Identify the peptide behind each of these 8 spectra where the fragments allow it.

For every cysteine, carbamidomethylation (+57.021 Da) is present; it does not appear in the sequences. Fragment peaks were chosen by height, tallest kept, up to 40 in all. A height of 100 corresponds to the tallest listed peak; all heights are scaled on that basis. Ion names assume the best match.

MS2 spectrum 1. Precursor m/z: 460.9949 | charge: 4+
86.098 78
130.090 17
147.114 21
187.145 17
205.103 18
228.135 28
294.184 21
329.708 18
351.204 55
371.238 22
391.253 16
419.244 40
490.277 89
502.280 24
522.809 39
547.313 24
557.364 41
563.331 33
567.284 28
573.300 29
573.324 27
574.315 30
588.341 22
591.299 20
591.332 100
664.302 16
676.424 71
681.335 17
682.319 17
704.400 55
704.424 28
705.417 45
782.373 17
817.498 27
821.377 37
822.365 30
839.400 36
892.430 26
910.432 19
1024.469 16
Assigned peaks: b5 591.332, b4 490.277, immonium L/I 86.098, y3 351.204, b6 704.400, b3 419.244, y8-H2O 821.377, y8 839.400, a5 563.331, y8-NH3 822.365, LN internal 228.135, y5 567.284, b5-H2O 573.324, b7 817.498, y9-H2O 892.430, y2 294.184, y1 147.114, y9 910.432, y7 782.373, y6 681.335, a3 391.253, y6-NH3 664.302, y10 1024.469
Putative IDs:
1. RVYATILNAGTNTDGFK (0.99)
Monoisotopic mass: 1839.9479 Da; Mass error: +1.4 ppm; Order not fixed by the main ion series: R1-Y3, T13-D14

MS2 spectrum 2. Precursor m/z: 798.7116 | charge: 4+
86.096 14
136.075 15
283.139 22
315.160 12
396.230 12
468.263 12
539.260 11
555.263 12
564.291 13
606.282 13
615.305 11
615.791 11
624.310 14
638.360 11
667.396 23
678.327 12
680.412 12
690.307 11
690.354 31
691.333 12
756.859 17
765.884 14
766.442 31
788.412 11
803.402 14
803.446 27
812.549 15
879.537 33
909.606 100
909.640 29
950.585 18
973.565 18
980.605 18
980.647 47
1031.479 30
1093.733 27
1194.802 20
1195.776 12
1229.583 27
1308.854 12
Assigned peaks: b8 879.537, b7 766.442, b9 950.585, immonium Y 136.075, y7 812.549, immonium L/I 86.096
Putative IDs:
1. KPEIAQVIASYTATGPEQLTLAPGQLILIR (0.60)

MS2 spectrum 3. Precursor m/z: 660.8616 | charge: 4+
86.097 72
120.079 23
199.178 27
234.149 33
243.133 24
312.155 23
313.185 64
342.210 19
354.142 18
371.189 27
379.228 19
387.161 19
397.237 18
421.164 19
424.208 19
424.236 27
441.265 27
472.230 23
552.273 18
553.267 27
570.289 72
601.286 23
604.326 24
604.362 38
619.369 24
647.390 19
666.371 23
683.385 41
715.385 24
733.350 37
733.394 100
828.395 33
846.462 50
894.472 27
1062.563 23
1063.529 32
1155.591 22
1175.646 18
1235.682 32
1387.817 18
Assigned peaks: immonium L/I 86.097, b5 570.289, b3 313.185, y7 846.462, b6 683.385, y2 234.149, b5-NH3 553.267, b8-H2O 894.472, y5 604.326, y20-H2O 2+ 1155.591, b5-H2O 552.273
Putative IDs:
1. QALQELTQNQVVLLDTLEQEISK (0.90)
Monoisotopic mass: 2639.4018 Da; Mass error: +5.9 ppm; Order not fixed by the main ion series: Q1-L3, Q4-E5, T7-T16, L17-E18, Q19-I21, S22-K23

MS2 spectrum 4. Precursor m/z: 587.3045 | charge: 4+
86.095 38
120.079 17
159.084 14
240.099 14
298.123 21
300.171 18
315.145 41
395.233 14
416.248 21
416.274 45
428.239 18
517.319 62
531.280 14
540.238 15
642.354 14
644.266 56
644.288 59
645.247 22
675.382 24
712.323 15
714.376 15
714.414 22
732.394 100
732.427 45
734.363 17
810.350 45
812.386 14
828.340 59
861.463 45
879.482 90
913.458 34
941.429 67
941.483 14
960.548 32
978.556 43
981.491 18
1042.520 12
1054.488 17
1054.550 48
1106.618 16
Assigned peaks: y8 732.394, y9 879.482, b8 941.429, y5 517.319, b7 828.340, b5 644.266, b7-H2O 810.350, y9-H2O 861.463, y10 978.556, WQ internal 315.145, immonium L/I 86.095, y7 675.382, LW internal 300.171, b12 2+ 734.363, immonium F 120.079, y8-H2O 714.376, b19-NH3 2+ 1042.520
Putative IDs:
1. NREEDPSLLWQVFGSATGLAR (0.90)
Monoisotopic mass: 2345.1764 Da; Mass error: +5.3 ppm; Order not fixed by the main ion series: N1-D5, P6-S7, L9-Q11, S15-A16, T17-R21

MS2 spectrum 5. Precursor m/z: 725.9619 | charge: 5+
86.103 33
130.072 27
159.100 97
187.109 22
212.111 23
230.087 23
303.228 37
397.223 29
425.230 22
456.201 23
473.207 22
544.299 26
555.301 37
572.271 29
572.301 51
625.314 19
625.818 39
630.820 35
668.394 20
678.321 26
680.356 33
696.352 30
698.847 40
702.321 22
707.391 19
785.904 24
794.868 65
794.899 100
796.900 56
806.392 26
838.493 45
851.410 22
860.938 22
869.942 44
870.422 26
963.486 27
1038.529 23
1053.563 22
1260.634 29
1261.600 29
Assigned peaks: y13 2+ 794.868, b14-H2O 2+ 796.900, b5 572.301, y7 838.493, b15 2+ 869.942, b12 2+ 698.847, y4 555.301, y10 2+ 630.820, y11 2+ 680.356, PVTNHF internal 696.352, y10 1260.634, a5 544.299, b4-NH3 456.201, y14 2+ 851.410, b4 473.207, b15-H2O 2+ 860.938, y5 668.394, y6-H2O 707.391, b11 2+ 625.314
Putative IDs:
1. FPNNVEPVTNHFITQWLNDVDCFLGLHDRK (0.90)
Monoisotopic mass: 3624.7572 Da; Mass error: +4.4 ppm; Order not fixed by the main ion series: F1-N4, E6-H11, I13-Q15, N18-D19, D21-F23, L24-G25, H27-K30

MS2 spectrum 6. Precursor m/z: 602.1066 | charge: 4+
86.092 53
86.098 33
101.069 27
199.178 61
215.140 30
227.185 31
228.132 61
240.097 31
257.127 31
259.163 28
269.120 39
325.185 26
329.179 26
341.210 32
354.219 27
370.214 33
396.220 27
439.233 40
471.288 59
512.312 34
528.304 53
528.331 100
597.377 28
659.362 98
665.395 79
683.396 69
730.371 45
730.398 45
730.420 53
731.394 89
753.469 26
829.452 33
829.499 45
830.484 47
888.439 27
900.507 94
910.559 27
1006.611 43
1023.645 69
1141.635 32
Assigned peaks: y6 659.362, y9 900.507, b6-H2O 665.395, b6 683.396, a2 199.178, y4 471.288, y5 528.304, y7 730.398, b9-NH3 1006.611, immonium L/I 86.098, y8 829.452, y11 1141.635, immonium Q 101.069, PNI internal 325.185, TLN internal 329.179
Putative IDs:
1. ILVQQTLNILQQLAVAMGPNIK (0.90)
Monoisotopic mass: 2404.3876 Da; Mass error: +4.0 ppm; Order not fixed by the main ion series: I1-T6, L7-Q11, Q12-L13, P19-K22

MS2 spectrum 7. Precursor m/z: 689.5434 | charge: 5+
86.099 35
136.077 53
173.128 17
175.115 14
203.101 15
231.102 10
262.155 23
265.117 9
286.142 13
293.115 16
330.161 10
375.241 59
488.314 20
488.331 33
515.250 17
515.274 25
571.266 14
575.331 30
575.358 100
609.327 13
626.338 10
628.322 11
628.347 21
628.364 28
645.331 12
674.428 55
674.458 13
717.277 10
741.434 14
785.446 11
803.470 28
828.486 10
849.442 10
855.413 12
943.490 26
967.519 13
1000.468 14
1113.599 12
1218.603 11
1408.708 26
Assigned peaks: y5 575.358, y3 375.241, y6 674.428, immonium Y 136.077, immonium L/I 86.099, y7 803.470, y12 1408.708, y2 262.155, y4 488.314, EY internal 293.115, b2 203.101, b9-H2O 1000.468, y17 2+ 967.519, y7-H2O 785.446, TE internal 231.102
Putative IDs:
1. TTIDLTEDENQYSIGNLKPDTEYEVSLISR (0.90)
Monoisotopic mass: 3442.6628 Da; Mass error: +5.2 ppm; Order not fixed by the main ion series: I3-S13, I14-K18, P19-Y23, S29-R30

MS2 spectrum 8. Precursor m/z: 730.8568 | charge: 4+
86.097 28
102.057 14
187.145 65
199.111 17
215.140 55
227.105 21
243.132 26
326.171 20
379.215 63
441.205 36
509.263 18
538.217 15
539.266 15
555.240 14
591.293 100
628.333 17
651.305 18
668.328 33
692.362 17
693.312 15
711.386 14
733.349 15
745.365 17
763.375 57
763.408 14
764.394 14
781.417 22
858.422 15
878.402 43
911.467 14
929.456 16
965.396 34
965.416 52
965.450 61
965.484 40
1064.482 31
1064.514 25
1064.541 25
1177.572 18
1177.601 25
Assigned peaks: y5 591.293, a2 187.145, y3 379.215, y7 763.375, b2 215.140, y9 965.416, y8 878.402, PEVDNL internal 668.328, immonium L/I 86.097, y10 1064.514, EP internal 227.105, PEV internal 326.171, y11 1177.572, b7-H2O 628.333, y7-H2O 745.365, b10-H2O 929.456, b9-H2O 858.422, immonium E 102.057, PEVDN internal 555.240
Putative IDs:
1. TISATATTEAEPEVDNLLVSDATPDGFR (0.90)
Monoisotopic mass: 2919.3985 Da; Mass error: -0.2 ppm; Order not fixed by the main ion series: T1-I2, S3-L17, A22-T23, P24-D25, G26-R28

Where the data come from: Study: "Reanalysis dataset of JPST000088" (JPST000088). The sample was obtained from Homo sapiens. Raw data were re-searched with three search engines and a combined score under target-decoy FDR control. Runs are repeated analyses of the same fibroblast line, with no experimental groups. Digest: trypsin. Spectra were acquired on TripleTOF 5600.